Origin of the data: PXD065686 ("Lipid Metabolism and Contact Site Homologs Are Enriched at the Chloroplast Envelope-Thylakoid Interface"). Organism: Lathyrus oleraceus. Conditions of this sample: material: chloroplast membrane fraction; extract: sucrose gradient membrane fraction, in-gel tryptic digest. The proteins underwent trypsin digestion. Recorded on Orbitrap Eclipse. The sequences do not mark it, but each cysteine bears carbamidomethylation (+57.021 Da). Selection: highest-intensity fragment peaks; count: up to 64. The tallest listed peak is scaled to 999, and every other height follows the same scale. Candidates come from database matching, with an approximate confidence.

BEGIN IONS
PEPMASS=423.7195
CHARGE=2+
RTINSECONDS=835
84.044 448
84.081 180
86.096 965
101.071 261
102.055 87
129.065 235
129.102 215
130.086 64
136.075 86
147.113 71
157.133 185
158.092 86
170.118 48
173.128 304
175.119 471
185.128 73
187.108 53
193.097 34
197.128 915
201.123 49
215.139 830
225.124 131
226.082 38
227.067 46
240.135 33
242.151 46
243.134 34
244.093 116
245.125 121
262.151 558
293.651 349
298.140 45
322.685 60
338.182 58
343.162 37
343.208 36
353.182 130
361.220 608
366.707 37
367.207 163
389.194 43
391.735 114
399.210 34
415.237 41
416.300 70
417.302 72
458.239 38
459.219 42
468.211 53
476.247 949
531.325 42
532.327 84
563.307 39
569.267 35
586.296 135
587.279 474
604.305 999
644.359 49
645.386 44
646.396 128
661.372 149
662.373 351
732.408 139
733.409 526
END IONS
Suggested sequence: EIQDVSR
Assignment confidence: 99%
Chemical formula: C34H59N11O14 | Monoisotopic mass: 845.4243 Da | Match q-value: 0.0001
Matched peaks: 84.04 [immonium E-H2O] | 86.10 [immonium L/I] | 101.07 [immonium Q] | 102.06 [a1] | 158.09 [y1-NH3] | 175.12 [y1] | 187.11 [int(VS)] | 215.14 [a2] | 225.12 [b2-H2O] | 242.15 [int(IQ)] | 243.13 [b2] | 244.09 [int(QD)] | 245.13 [y2-NH3] | 262.15 [y2] | 293.65 [y5-H2O^2] | 343.16 [int(QDV)] | 343.21 [y3-H2O] | 353.18 [b3-H2O] | 361.22 [y3] | 458.24 [y4-H2O] | 459.22 [y4-NH3] | 468.21 [b4-H2O] | 476.25 [y4] | 586.30 [y5-H2O] | 587.28 [y5-NH3] | 604.31 [y5]